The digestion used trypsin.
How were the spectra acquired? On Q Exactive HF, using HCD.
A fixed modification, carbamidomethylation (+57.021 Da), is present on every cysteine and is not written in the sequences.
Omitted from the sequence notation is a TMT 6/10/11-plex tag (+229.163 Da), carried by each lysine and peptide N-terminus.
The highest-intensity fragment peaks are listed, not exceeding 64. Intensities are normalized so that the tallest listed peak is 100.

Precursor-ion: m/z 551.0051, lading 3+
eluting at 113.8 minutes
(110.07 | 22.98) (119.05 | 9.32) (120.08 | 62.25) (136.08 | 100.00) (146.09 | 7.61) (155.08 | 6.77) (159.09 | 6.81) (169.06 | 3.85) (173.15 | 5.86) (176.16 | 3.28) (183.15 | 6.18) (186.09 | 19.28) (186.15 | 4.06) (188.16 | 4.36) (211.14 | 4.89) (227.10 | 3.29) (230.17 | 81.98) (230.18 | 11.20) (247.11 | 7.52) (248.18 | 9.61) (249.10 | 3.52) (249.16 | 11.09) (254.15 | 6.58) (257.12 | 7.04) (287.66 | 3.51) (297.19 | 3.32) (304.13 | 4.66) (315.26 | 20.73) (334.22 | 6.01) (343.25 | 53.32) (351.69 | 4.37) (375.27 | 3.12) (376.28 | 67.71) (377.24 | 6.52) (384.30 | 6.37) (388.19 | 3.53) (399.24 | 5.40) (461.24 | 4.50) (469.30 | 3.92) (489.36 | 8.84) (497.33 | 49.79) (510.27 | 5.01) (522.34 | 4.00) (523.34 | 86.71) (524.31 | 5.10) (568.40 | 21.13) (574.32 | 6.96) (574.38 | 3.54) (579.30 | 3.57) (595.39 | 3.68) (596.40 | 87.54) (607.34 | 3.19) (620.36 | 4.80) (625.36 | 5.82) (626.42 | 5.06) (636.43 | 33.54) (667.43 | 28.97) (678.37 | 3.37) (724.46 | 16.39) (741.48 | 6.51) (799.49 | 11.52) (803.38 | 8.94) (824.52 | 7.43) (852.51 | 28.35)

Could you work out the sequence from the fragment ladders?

The precursor ion (m/z 551.0051, charge 3+) has a neutral mass of 1649.993 Da.

y-ion ladder, read starting at the C-terminus, from H2O plus a proton (19.018):
y1 376.28: +357.26 = K(+229.16)
y2 523.34: +147.06 = F
y3 636.43: +113.09 = L/I
y4 799.49: +163.06 = Y
From the last y ion to the intact peptide (MH+): 851.51 = a gap, not read here

b ladder (N-terminus first), start = proton (1.007):
b1 343.25: +342.24 = L/I with the terminal +229.16
b3 497.33: +154.08 = possibly G + P
b4 596.40: +99.07 = V
b5 667.43: +71.03 = A
b6 724.46: +57.03 = G
b7 852.51: +128.05 = Q

These steps get as far as L<gap 154.08>VAGQYLFK, leaving the gaps open. L is written for L/I.

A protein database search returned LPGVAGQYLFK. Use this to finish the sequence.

PG weighs 154.074, for the gap of 154.08.
The peptide's calculated mass is 1649.991 Da.

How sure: 99%
Peak labels: immonium F = 120.08 | immonium Y = 136.08 | internal PG = 155.08 | internal GQ = 186.09 | tag ion = 230.17 | internal PGV = 254.15 | internal AGQ = 257.12 | a1 = 315.26 | b1 = 343.25 | y1 = 376.28 | b3 = 497.33 | internal PGVAGQ = 510.27 | y2 = 523.34 | a4 = 568.40 | b4 = 596.40 | y3 = 636.43 | b5 = 667.43 | b6 = 724.46 | y4 = 799.49 | a7 = 824.52 | b7 = 852.51